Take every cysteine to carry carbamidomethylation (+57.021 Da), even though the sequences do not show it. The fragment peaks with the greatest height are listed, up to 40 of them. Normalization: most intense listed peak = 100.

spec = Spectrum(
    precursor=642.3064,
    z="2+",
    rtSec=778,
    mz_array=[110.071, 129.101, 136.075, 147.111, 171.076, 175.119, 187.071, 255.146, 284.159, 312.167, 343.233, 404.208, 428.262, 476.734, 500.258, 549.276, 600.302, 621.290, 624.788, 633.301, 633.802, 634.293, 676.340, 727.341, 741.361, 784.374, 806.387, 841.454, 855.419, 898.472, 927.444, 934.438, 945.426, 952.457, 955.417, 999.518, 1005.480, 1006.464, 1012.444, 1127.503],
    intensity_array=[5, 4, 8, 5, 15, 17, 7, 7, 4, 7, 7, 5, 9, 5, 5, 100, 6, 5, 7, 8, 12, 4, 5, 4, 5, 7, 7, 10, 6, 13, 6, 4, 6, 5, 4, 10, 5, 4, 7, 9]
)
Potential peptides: unassigned
Observed mass: 1282.598 Da

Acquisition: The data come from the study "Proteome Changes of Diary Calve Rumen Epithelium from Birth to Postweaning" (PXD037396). The analysed material came from Bos taurus. For digestion, trypsin was used. Tandem mass spectra were obtained on Q Exactive HF by means of HCD fragmentation.